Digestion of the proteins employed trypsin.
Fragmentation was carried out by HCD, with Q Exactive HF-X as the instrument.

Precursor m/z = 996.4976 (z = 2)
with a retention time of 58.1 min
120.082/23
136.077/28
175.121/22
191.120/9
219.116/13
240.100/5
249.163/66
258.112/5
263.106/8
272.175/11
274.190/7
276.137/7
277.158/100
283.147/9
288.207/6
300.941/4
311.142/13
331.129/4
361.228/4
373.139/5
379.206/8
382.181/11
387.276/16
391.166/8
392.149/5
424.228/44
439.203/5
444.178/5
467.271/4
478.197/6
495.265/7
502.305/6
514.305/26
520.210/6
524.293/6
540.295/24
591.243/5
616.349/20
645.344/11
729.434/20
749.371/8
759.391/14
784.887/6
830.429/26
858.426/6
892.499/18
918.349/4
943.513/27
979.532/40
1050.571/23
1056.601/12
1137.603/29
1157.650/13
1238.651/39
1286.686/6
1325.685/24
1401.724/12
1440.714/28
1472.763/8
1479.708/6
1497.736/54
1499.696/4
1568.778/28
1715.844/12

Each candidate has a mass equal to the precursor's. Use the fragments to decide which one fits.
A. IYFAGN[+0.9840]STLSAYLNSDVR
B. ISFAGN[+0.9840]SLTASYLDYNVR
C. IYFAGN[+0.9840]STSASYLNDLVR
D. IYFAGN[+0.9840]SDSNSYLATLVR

The peptide is IYFAGN[+0.9840]STSASYLNDLVR (C). How many b and y ions match? 15 for A, 3 for B, 22 for C and 15 for D.

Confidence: 99%
Annotated peaks:
ion	m/z
y1	175.121
y2	274.190
y3	387.276
y4	502.305
y5	616.349
y6	729.434
y7	892.499
y8	979.532
y9	1050.571
y10	1137.603
y11	1238.651
y12	1325.685
y13	1440.714
y14	1497.736
y14++	749.371
y15	1568.778
y15++	784.887
y16	1715.844
y16++	858.426
b2	277.158
b3	424.228
b4	495.265
a2	249.163
a4	467.271
internal FA-CO	191.120
internal FA	219.116
internal FAG	276.137
internal YF-CO	283.147
internal YF	311.142
internal AGN[+0.9840]S	331.129
internal YFA	382.181
internal FAGN[+0.9840]	391.166
internal YFAG	439.203
F immonium	120.082
Y immonium	136.077